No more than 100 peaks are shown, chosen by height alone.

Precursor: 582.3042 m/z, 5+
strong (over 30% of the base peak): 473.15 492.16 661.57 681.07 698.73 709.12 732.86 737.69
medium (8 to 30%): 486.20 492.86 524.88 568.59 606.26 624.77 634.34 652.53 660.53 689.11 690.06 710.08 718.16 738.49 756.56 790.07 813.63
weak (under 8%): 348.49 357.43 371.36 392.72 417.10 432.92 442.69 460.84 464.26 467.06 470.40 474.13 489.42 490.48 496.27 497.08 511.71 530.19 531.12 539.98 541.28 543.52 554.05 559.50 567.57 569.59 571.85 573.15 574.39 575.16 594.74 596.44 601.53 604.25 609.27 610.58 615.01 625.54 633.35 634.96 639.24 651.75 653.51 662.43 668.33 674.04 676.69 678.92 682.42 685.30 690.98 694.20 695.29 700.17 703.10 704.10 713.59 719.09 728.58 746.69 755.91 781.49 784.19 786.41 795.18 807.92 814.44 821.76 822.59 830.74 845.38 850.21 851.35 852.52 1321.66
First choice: IADALASAAGHLDDLPGALSALSDLH[+57.0215]AHK
P(correct): 30%
Other candidates: IADALASAAGHLDDLPGALSALSDLHAH[+57.0215]K - 30%; IADALASAAGHLDDLPGALSALSD[+57.0215]LHAHK - 5%; something unlisted - 35%
Too few site-determining ions to place the modification firmly.
Precursor neutral mass: 2906.485 Da
Ion assignments under the best match: y14 3+ (492.16), y9 2+ (524.88), y10 2+ (568.59), y11 2+ (624.77), b14-H2O 2+ (652.53), y12 2+ (660.53), b14 2+ (661.57), y13 2+ (689.11), y20 3+ or b15-H2O 2+ (709.12), b15 2+ (718.16), y21 3+ (732.86), y14 2+ (737.69), b14 (1321.66)

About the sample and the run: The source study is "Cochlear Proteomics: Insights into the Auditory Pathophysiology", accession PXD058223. Organism of origin: Mus musculus. Recorded for this sample: strain: BALB/c; material: cochlea. Enzymatic digestion was performed using trypsin. Spectra were acquired by CID fragmentation; the instrument was LTQ Orbitrap Velos. Expect fragment mass errors of up to 0.5 m/z.